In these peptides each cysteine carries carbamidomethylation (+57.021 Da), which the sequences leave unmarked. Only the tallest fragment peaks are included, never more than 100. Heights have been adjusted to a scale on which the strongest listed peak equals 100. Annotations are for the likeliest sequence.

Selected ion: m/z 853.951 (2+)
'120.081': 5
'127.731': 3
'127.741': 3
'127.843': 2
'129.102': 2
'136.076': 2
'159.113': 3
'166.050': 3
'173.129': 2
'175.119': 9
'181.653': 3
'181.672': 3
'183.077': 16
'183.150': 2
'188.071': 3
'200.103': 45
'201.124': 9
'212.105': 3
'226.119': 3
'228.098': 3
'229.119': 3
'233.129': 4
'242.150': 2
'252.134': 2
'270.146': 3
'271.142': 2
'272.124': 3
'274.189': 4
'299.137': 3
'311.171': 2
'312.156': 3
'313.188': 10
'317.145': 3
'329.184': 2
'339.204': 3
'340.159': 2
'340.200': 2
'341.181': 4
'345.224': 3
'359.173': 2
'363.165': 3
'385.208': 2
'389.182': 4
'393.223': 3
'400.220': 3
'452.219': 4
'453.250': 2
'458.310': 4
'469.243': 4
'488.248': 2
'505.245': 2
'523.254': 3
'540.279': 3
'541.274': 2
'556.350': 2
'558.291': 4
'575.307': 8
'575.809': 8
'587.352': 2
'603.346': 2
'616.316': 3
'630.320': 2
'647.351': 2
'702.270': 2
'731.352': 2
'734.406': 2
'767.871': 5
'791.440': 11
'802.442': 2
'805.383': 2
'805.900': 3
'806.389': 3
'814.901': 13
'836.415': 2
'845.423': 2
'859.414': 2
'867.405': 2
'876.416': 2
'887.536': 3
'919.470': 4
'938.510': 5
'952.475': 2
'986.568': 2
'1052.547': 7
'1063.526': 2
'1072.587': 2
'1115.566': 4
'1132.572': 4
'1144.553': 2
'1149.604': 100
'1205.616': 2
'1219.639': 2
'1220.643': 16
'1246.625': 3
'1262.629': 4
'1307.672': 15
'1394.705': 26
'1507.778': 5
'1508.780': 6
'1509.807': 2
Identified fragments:
  175.119 y1
  274.189 y2
  345.224 y3
  458.310 y4
  587.352 y5
  791.440 y7
  938.510 y8
  1052.547 y9
  1149.604 y10
  575.307 y10(2+)
  1220.643 y11
  1307.672 y12
  1394.705 y13
  1507.778 y14
  200.103 b2
  313.188 b3
  400.220 b4
  558.291 b6
  1132.572 y10-17
  183.077 b2-17
  469.243 b5-18
  540.279 b6-18
  173.129 IS-28 internal
  201.124 IS internal
  212.105 PN internal
  242.150 QI internal
  311.171 QIS-18 internal
  329.184 QIS internal
  359.173 PNF internal
  120.081 imm. F
  575.809 y10(2+) M+1
  1508.780 y14 M+1
Leading candidate: AQISSAPNFGFELAVR - very high
Mods: none
Formula: C77H119N21O23
Monoisotopic mass: 1705.8788 Da
Share of listed intensity explained: 65%
Protein: 4-hydroxyphenylalkanoate adenylyltransferase (fadD29, P95141)
Protein positions: 300-315
Organism: Mycobacterium tuberculosis
Order taken from the database: A1-Q2, G10-F11

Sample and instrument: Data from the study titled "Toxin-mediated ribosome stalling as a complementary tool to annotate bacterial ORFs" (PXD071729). organism=Mycobacterium tuberculosis H37Rv. Digestion was done with trypsin. The peptides were measured on Orbitrap Eclipse.